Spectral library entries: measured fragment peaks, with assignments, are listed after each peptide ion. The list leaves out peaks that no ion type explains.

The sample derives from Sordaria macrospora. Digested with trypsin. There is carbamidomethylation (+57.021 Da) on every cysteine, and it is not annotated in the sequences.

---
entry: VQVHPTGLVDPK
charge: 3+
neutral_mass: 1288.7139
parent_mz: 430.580
ms2:
- [101.108, 41, "immonium K"]
- [110.072, 149, "immonium H"]
- [129.103, 202, "y1-H2O"]
- [130.086, 35, "y1-NH3"]
- [143.118, 14, "GL-CO internal"]
- [147.113, 188, "y1"]
- [171.113, 17, "GL internal"]
- [199.108, 11, "PT internal"]
- [200.140, 13, "a2"]
- [209.141, 27, "VH-CO internal"]
- [211.108, 59, "b2-NH3"]
- [215.104, 37, "VD internal"]
- [226.156, 177, "y2-H2O"]
- [227.138, 18, "y2-NH3"]
- [235.120, 39, "HP internal"]
- [237.135, 111, "VH internal"]
- [244.166, 1000, "y2"]
- [256.130, 31, "PTG internal"]
- [365.194, 67, "QVH internal"]
- [369.214, 22, "PTGL internal"]
- [436.268, 35, "a4"]
- [464.262, 79, "b4"]
- [468.283, 12, "PTGLV internal"]
- [583.312, 265, "PTGLVD internal"]
- [587.314, 12, "y11-NH3(2+)"]
- [628.373, 17, "y6"]
- [702.358, 73, "b7-NH3"]
- [719.382, 97, "b7"]
- [729.413, 17, "y7"]
- [804.471, 55, "a8"]
- [815.447, 12, "b8-NH3"]
- [826.468, 198, "y8"]
- [832.471, 209, "b8"]
P(correct): 85%
Close rivals: VQHVPTGLVDPK (10%)

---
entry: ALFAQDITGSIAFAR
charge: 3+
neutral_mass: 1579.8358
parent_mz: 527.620
ms2:
- [120.081, 372, "immonium F"]
- [157.134, 516, "a2"]
- [158.093, 22, "y1-NH3"]
- [159.077, 21, "TG internal"]
- [173.128, 70, "SI-CO internal"]
- [175.119, 171, "y1"]
- [185.129, 314, "b2"]
- [191.118, 111, "FA-CO internal"]
- [200.103, 45, "AQ internal"]
- [201.124, 59, "SI internal"]
- [219.113, 139, "FA internal"]
- [229.129, 56, "y2-NH3"]
- [244.093, 109, "QD internal"]
- [246.156, 57, "y2"]
- [290.149, 13, "AFA internal"]
- [315.130, 107, "AQD internal"]
- [329.184, 20, "GSIA internal"]
- [332.196, 136, "b3"]
- [347.172, 59, "FAQ internal"]
- [357.177, 21, "QDI internal"]
- [375.240, 14, "a4"]
- [376.194, 58, "y3-NH3"]
- [393.225, 355, "y3"]
- [403.235, 63, "b4"]
- [428.215, 20, "AQDI internal"]
- [447.233, 27, "y4-NH3"]
- [462.198, 187, "FAQD internal"]
- [464.261, 1000, "y4"]
- [531.292, 30, "b5"]
- [577.345, 219, "y5"]
- [646.323, 144, "b6"]
- [664.380, 180, "y6"]
- [703.387, 45, "y7-H2O"]
- [721.398, 624, "y7"]
- [759.401, 47, "b7"]
- [804.432, 129, "y8-H2O"]
- [822.447, 671, "y8"]
- [935.528, 62, "y9"]
- [986.487, 26, "b10-H2O"]
- [1032.544, 39, "y10-H2O"]
- [1050.563, 152, "y10"]
P(correct): 99%

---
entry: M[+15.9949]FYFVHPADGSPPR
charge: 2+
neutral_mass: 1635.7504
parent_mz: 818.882
ms2:
- [120.079, 14, "immonium F"]
- [136.076, 67, "immonium Y"]
- [175.119, 29, "y1"]
- [231.113, 21, "b2-CH4SO"]
- [235.119, 15, "HP internal"]
- [237.134, 21, "VH internal"]
- [267.116, 137, "a2"]
- [283.144, 18, "FY-CO internal"]
- [295.111, 180, "b2"]
- [311.138, 39, "FY internal"]
- [352.197, 57, "y3-NH3"]
- [369.224, 88, "y3"]
- [384.203, 22, "FVH internal"]
- [394.176, 108, "b3-CH4SO"]
- [430.180, 21, "a3"]
- [440.163, 14, "b3-H2O"]
- [456.257, 14, "y4"]
- [458.171, 280, "b3"]
- [513.278, 357, "y5"]
- [541.244, 83, "b4-CH4SO"]
- [577.250, 41, "a4"]
- [590.299, 18, "y11(2+)"]
- [605.240, 112, "b4"]
- [628.304, 28, "y6"]
- [640.315, 47, "b5-CH4SO"]
- [676.313, 41, "a5"]
- [699.343, 48, "y7"]
- [704.313, 55, "b5"]
- [777.371, 62, "b6-CH4SO"]
- [778.378, 110, "y8-H2O"]
- [796.394, 1000, "y8"]
- [810.375, 22, "precursor-NH3(2+)"]
- [813.375, 50, "a6"]
- [841.370, 94, "b6"]
- [915.436, 28, "y9-H2O"]
- [933.453, 611, "y9"]
- [1032.522, 170, "y10"]
- [1179.585, 119, "y11"]
- [1180.588, 152, "y11 M+1"]
- [1342.661, 22, "y12"]
P(correct): 99%